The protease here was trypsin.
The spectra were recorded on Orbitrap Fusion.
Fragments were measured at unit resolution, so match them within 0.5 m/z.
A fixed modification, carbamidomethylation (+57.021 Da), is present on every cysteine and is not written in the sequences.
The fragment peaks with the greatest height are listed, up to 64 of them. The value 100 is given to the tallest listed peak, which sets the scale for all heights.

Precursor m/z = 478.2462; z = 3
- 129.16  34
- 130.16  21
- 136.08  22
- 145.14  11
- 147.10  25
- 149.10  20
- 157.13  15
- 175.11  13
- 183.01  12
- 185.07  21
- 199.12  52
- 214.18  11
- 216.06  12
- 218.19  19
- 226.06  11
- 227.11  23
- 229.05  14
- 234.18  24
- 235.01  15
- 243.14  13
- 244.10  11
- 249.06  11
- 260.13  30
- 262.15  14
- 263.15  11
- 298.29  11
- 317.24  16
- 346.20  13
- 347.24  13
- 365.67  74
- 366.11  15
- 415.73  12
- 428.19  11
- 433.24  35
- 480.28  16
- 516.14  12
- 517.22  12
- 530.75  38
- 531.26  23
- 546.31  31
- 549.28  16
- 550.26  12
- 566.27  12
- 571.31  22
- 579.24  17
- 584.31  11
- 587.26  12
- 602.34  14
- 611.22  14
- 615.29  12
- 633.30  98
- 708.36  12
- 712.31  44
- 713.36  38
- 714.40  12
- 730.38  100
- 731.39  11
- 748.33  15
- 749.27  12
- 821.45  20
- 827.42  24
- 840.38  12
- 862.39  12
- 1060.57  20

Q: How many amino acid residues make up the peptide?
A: The peptide is 12 residues long.

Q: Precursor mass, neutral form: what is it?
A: First m/z − 1.00728, then × 3: 1431.717 Da.

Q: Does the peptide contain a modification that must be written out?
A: No reportable modification.

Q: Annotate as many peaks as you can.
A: 147.10 is y1 +K, 234.18 is y2 +S, 347.24 is y3 +L, 611.22 is y5 +TY, 748.33 is y6 +H, 862.39 is y7 +N, 1060.57 is y9 +PT, 530.75 is y9^2, 587.26 is y10^2 +I, 260.13 is b2 +MQ, 571.31 is b5 +IPT, 129.16 is y1-18, 365.67 is y6-18^2, 243.14 is b2-17, 136.08 is imm(Y)

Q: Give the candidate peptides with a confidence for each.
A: MQIPTNHTYLSK (prob. 0.99)

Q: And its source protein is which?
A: Xaa-Pro aminopeptidase (Tery_3411, Q10Z13), residues 1 to 12.